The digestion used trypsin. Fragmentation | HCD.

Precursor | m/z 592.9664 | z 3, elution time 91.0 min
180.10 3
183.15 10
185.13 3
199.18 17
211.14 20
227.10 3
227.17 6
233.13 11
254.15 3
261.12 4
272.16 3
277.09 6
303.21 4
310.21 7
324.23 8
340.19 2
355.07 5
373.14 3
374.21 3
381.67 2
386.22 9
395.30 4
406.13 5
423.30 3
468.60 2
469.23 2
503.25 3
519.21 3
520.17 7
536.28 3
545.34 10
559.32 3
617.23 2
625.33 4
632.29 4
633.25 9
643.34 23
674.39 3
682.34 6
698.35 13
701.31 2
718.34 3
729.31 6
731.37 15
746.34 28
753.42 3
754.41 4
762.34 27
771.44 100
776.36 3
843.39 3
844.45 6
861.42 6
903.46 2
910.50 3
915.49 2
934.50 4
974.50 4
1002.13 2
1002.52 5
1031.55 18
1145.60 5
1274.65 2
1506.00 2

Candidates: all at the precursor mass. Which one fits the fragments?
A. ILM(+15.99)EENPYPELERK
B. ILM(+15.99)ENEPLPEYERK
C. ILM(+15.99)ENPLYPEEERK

ILM(+15.99)EENPYPELERK, listed as A.

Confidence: 99%
Assigned peaks: 199.18 a2 | 227.10 internal-PE | 227.17 b2 | 261.12 internal-LM(+15.99) | 277.09 internal-M(+15.99)E | 303.21 y2 | 310.21 b3-CH4SO | 340.19 internal-PEL | 373.14 internal-EEN | 374.21 b3 | 386.22 y6++ | 406.13 internal-M(+15.99)EE | 503.25 b4 | 519.21 internal-LM(+15.99)EE | 520.17 internal-M(+15.99)EEN | 545.34 y4 | 625.33 internal-PELER | 632.29 b5 | 674.39 y5 | 682.34 b6-CH4SO | 718.34 a6 | 729.31 b6-NH3 | 746.34 b6 | 753.42 y6-H2O | 754.41 y6-NH3 | 771.44 y6 | 843.39 b7 | 934.50 y7 | 1031.55 y8 | 1145.60 y9
Apparently also in the isolation window: LASAIGDAEALR (2+), giving 185.13 b2 | 272.16 b3 | 559.32 y5 | 731.37 y7 | 844.45 y8 | 915.49 y9 | 1002.52 y10